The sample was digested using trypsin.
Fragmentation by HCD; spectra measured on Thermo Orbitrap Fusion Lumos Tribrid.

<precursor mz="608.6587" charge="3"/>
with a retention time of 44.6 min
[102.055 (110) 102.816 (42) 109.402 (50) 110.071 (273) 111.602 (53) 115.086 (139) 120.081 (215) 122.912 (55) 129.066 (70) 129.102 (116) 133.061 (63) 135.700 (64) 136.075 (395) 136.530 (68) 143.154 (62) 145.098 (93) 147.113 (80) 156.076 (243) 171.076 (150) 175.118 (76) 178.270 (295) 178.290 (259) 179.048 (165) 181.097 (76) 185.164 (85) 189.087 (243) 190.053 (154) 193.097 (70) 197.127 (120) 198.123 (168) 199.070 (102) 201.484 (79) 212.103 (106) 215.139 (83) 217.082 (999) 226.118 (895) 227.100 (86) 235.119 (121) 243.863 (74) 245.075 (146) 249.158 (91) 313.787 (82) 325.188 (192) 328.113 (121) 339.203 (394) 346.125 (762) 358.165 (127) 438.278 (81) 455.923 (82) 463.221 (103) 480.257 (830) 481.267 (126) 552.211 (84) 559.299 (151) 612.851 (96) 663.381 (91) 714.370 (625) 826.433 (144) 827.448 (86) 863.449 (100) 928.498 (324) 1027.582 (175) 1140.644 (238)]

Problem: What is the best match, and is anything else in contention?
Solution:
1. TDELPQLVTLPHPNLH 99%

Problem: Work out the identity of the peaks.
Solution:
  217.082 b2
  226.118 int(PQ)
  480.257 y4
  346.125 b3
  714.370 y6
  339.203 int(LPQ)
  928.498 y8
  110.071 immonium H
  156.076 y1
  189.087 a2
  1140.644 y10
  325.188 int(PNL)
  198.123 int(PQ-CO)
  559.299 int(PHPNL)
  245.075 int(DE)
  826.433 b15-NH3(2+)
  328.113 b3-H2O
  235.119 int(PH)
  197.127 int(TL-H2O)
  102.055 immonium E
  212.103 int(PN)
  199.070 b2-H2O
  827.448 y7
  215.139 int(TL)

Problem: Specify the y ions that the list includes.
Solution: y1, y4, y6, y7, y8 and y10.

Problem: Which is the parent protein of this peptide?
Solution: Fibronectin (FN1, P02751), residues 2082 to 2097.